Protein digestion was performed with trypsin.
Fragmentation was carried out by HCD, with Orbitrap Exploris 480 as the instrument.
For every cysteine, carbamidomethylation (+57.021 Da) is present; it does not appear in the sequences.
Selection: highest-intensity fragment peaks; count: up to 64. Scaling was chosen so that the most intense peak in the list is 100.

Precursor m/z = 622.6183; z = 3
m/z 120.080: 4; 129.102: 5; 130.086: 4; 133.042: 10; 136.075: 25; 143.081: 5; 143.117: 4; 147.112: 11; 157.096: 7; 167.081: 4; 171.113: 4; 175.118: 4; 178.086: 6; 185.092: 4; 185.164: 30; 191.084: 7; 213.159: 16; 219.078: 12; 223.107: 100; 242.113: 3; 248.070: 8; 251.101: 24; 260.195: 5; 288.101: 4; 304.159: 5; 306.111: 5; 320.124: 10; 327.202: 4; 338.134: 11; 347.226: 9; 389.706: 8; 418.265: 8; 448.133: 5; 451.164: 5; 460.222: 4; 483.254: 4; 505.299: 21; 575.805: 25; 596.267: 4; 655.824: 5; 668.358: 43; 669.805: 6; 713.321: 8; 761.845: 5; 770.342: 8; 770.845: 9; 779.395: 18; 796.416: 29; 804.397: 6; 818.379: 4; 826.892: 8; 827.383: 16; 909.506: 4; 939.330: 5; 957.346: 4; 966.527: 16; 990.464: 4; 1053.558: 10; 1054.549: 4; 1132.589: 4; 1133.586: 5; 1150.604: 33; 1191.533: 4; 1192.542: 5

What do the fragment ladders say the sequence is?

The precursor ion at m/z 622.6183 carries charge 3+, so its neutral mass is 1864.833 Da.

Series: y; read from: C-terminus; start: water plus a proton (19.018):
y1 147.112: +128.094 = K
y2 260.195: +113.083 = L/I
y3 347.226: +87.031 = S
y4 418.265: +71.039 = A
y5 505.299: +87.034 = S
y6 668.358: +163.059 = Y
y7 796.416: +128.058 = Q
y8 909.506: +113.090 = L/I
y9 966.527: +57.021 = G
y10 1053.558: +87.031 = S
y11 1150.604: +97.046 = P
What is left from the last y ion to MH+: 715.24 = an unresolved gap

b series, read from the N-terminus, starting from a proton (1.007):
b2 251.101: +250.094 = a gap that fits S + Y (order open)
b3 338.134: +87.033 = S
b 957.346: +619.212 = an unresolved gap

Joining the ladders at b 338.134 and y 1150.604: 378.11 = an unresolved gap

Result: [250.094 Da]S[378.11 Da]PSGLQYSASLK, incomplete where a mass is shown. Read L as L or I.

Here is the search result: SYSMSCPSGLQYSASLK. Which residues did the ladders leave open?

The gap of 250.094 is SY, calculated 250.095.
The gap of 378.11 is MSC(cam), calculated 378.103.
Its calculated mass is 1864.834 Da, and the precursor gives 1864.833.

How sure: 0.99
Matched peaks: a2 = 223.107, y6 = 668.358, y11 = 1150.604, y7 = 796.416, imm Y = 136.075, y11^2 = 575.805, b2 = 251.101, y5 = 505.299, y7-NH3 = 779.395, y9 = 966.527, internal SM = 219.078, b3 = 338.134, y1 = 147.112, imm C(cam) = 133.042, b3-H2O = 320.124, y10 = 1053.558, y3 = 347.226, y4 = 418.265, internal SC = 248.070, y7-H2O^2 = 389.706, internal SM-CO = 191.084, internal PS-CO = 157.096, y11-NH3 = 1133.586, y1-H2O = 129.102, internal SMS = 306.111, b9-H2O = 939.330, b4-H2O = 451.164, y12^2 = 655.824, y2 = 260.195, b9 = 957.346, internal PS = 185.092, internal PSGLQ = 483.254, internal GL-CO = 143.117, y11-H2O = 1132.589, internal PS-H2O = 167.081, y1-NH3 = 130.086, internal SMS-H2O = 288.101, y8 = 909.506, internal GL = 171.113, internal PSG = 242.113